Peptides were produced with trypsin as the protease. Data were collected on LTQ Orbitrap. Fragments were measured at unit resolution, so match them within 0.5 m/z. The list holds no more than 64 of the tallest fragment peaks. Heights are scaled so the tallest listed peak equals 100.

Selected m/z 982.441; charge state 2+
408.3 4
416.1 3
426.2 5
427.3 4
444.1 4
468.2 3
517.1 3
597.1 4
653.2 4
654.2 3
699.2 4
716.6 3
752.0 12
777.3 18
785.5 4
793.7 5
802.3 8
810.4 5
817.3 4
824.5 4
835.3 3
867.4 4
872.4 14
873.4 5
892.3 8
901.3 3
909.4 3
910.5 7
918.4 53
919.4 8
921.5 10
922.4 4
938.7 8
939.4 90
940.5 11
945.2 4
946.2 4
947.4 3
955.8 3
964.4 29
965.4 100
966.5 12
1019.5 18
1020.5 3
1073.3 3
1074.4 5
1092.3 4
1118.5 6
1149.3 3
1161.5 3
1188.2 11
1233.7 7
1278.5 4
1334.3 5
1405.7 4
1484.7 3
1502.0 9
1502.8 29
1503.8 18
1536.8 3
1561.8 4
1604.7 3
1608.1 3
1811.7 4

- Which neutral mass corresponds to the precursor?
  The neutral mass is 1962.867 Da, from (m/z − 1.00728) × 2.

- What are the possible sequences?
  {"GSSETPATDVFSSTEEGEK(+6.02)": 0.99}

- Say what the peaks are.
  {"468.2": "y4", "597.1": "y5", "785.5": "y7", "872.4": "y8", "1019.5": "y9", "1118.5": "y10", "1233.7": "y11", "1405.7": "y13", "1502.8": "y14", "752.0": "y14++", "910.5": "y17++", "1811.7": "b18", "1484.7": "y14-H2O", "444.1": "b5-H2O", "1074.4": "b11-H2O", "1161.5": "b12-H2O", "873.4": "y8 13C", "1020.5": "y9 13C", "1503.8": "y14 13C"}